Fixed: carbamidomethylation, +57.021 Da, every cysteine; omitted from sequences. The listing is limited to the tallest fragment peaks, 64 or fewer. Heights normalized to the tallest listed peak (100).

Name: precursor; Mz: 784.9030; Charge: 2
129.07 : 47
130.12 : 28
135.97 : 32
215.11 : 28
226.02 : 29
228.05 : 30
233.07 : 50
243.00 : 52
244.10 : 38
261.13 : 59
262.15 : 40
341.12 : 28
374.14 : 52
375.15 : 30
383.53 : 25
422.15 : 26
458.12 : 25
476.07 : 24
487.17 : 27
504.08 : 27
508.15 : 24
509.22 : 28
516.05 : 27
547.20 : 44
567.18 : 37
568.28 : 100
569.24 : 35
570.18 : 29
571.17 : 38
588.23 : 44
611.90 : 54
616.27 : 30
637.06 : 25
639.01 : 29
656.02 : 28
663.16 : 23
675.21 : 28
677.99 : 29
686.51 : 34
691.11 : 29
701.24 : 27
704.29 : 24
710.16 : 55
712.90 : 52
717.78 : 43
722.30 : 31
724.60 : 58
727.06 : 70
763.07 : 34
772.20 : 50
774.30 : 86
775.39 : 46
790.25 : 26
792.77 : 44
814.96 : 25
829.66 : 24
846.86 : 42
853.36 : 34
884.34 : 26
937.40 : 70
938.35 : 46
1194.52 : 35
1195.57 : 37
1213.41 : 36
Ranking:
1. IFNEQYGETLNLK, probability 99%
Chemical formula: C71H109N17O23 | Calculated mass: 1567.7882 Da | Precursor mass error: +2.1 ppm | Source protein: Surface antigen (D15) (Tery_4653, Q10VV1) | Precursor neutral mass: 1567.791 Da | Order taken from the database: I1-F2, G7-E8, T9-L10, N11-K13
Explained peaks:
129.07 : 47 [y1-H2O]
130.12 : 28 [n/a]
135.97 : 32 [imm(Y)]
215.11 : 28 [n/a]
226.02 : 29 [n/a]
228.05 : 30 [n/a]
233.07 : 50 [a2]
243.00 : 52 [n/a]
244.10 : 38 [n/a]
261.13 : 59 [b2]
262.15 : 40 [n/a]
341.12 : 28 [n/a]
374.14 : 52 [y3]
375.15 : 30 [n/a]
383.53 : 25 [n/a]
422.15 : 26 [n/a]
458.12 : 25 [n/a]
476.07 : 24 [a4]
487.17 : 27 [y4 or b4-NH3]
504.08 : 27 [b4]
508.15 : 24 [n/a]
509.22 : 28 [n/a]
516.05 : 27 [n/a]
547.20 : 44 [n/a]
567.18 : 37 [n/a]
568.28 : 100 [n/a]
569.24 : 35 [n/a]
570.18 : 29 [n/a]
571.17 : 38 [n/a]
588.23 : 44 [y5]
611.90 : 54 [n/a]
616.27 : 30 [n/a]
637.06 : 25 [n/a]
639.01 : 29 [n/a]
656.02 : 28 [n/a]
663.16 : 23 [n/a]
675.21 : 28 [n/a]
677.99 : 29 [n/a]
686.51 : 34 [n/a]
691.11 : 29 [n/a]
701.24 : 27 [n/a]
704.29 : 24 [n/a]
710.16 : 55 [n/a]
712.90 : 52 [n/a]
717.78 : 43 [n/a]
722.30 : 31 [n/a]
724.60 : 58 [n/a]
727.06 : 70 [n/a]
763.07 : 34 [n/a]
772.20 : 50 [n/a]
774.30 : 86 [y7]
775.39 : 46 [y7 13C]
790.25 : 26 [n/a]
792.77 : 44 [n/a]
814.96 : 25 [n/a]
829.66 : 24 [n/a]
846.86 : 42 [n/a]
853.36 : 34 [n/a]
884.34 : 26 [n/a]
937.40 : 70 [y8]
938.35 : 46 [y8 13C]
1194.52 : 35 [y10]
1195.57 : 37 [b10]
1213.41 : 36 [n/a]

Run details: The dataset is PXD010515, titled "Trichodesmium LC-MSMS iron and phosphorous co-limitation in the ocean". Taxon: Trichodesmium erythraeum IMS101. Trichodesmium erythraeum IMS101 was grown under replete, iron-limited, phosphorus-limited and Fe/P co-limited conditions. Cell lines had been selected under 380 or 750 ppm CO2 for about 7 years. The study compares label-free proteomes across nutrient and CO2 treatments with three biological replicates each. Sample details: strain: IMS101. Digestion protease: trypsin. Instrument = Orbitrap Fusion. MS2 resolution: low (0.5 m/z tolerance).